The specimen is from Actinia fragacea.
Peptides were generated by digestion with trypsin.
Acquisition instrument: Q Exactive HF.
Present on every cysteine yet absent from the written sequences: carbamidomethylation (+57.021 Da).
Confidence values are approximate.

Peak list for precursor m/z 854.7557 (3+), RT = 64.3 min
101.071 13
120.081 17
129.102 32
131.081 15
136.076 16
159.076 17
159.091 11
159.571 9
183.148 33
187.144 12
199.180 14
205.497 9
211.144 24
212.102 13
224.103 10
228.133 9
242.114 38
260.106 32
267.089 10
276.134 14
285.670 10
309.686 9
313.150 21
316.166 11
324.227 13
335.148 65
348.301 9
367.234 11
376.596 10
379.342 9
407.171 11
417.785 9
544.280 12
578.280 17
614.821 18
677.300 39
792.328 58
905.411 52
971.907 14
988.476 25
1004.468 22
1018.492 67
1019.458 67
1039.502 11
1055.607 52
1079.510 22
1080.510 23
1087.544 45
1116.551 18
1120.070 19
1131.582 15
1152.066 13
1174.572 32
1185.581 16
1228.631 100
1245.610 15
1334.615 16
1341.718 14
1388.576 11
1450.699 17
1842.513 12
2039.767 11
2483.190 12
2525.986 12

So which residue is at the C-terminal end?
It is arginine (R).

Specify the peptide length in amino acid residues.
Residues: 23.

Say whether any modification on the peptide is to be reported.
Yep: oxidation on M8.

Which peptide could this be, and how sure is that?
ASTAGSLM(ox)NDEKLPILIDNLDCR (0.99)

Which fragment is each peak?
131.081 a2
159.076 b2
183.148 int. LP-CO
211.144 int. LP
228.133 int. NL
242.114 b3-H2O
313.150 b4-H2O
324.227 int. LPI
335.148 y2
614.821 y10²⁺
677.300 y5
792.328 y6
905.411 y7
1018.492 y8
1116.551 y19²⁺
1120.070 y20-CH4SO²⁺
1131.582 y9
1152.066 y20²⁺
1228.631 y10
1334.615 b13
1341.718 y11

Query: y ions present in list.
y2, y5, y6, y7, y8, y9, y10, y11, y19 and y20.

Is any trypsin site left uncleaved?
1 altogether: after K12.

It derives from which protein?
LOW QUALITY PROTEIN: scavenger receptor cysteine-rich domain superfamily protein-like (LOC116287676, A0A6P8H440, Actinia tenebrosa), residues 883 to 905; it is shared, with other genes numbering 3.

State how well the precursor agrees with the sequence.
theoretical_mz=854.7561; error=-0.5 ppm.